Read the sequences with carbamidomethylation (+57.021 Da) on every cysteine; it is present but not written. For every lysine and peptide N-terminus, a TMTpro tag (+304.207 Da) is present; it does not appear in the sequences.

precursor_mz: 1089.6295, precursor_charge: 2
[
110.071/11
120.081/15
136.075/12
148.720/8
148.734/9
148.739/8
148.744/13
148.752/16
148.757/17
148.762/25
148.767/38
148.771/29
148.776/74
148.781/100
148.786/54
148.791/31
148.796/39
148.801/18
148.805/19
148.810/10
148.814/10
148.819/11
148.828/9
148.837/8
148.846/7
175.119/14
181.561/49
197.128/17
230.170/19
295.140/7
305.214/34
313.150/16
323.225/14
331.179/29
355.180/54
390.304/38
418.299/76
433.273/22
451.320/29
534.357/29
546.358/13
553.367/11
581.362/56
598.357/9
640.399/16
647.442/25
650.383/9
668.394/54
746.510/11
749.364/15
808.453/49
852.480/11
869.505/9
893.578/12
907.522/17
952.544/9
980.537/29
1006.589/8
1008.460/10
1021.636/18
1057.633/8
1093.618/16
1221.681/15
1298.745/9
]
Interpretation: LYSPSQIGAFVLM[Oxidation]K
Probability correct: 0.99
PTMs: oxidation on M13
Molecular formula: C89[13C]14H166N18[15N]4O26S
Error: +1.3 ppm
Intensity explained: 38%
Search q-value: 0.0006
Taxon: Homo sapiens
Ion assignments:
451.320 y1
598.357 y2
418.299 b1
581.362 b2
668.394 b3
852.480 b5
980.537 b6
1093.618 b7
1221.681 b9
534.357 y2-CH4SO
647.442 y3-CH4SO
746.510 y4-CH4SO
893.578 y5-CH4SO
1021.636 y7-CH4SO
650.383 b3-H2O
390.304 a1
553.367 a2
640.399 a3
952.544 a6
1057.633 p-CH4SO++
295.140 PSQ-H2O internal
313.150 PSQ internal
120.081 imm(F)
136.075 imm(Y)
305.214 tag ion

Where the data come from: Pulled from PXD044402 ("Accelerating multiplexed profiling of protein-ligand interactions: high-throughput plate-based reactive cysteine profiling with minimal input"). Taxon: Homo sapiens. Sample conditions: strain: HEK293T; material: cell lysate; extract: DBIA-labelled cysteine peptides, streptavidin enrichment. Digestion of the proteins employed trypsin. The peptide ions were fragmented by HCD; the mass spectrometer was Orbitrap Eclipse.